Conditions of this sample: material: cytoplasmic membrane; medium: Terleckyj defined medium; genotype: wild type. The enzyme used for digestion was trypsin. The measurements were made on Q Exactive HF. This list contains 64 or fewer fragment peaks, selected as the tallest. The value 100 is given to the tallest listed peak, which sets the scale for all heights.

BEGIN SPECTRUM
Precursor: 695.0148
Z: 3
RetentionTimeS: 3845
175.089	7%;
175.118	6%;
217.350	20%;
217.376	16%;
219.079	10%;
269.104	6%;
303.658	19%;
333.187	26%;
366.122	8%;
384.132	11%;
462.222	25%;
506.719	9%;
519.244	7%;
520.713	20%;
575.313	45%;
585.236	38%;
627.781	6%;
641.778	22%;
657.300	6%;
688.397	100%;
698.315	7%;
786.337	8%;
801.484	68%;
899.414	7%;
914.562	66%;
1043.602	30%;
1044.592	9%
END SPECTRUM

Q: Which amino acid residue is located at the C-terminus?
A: Arginine, written R.

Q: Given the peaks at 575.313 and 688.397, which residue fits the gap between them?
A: The interval measures 113.084 and matches leucine or isoleucine (L/I), residue mass 113.084.

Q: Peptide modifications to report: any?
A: No.

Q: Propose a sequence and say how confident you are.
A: DMHKFEDHELIILETGR (secure)

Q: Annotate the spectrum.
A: 175.118 (y1) | 219.079 (a2) | 269.104 (int MH) | 333.187 (y3) | 366.122 (b3-H2O) | 384.132 (b3) | 520.713 (b8(2+)) | 575.313 (y5) | 585.236 (b9(2+)) | 641.778 (b10(2+)) | 688.397 (y6) | 698.315 (b11(2+)) | 801.484 (y7) | 914.562 (y8) | 1043.602 (y9)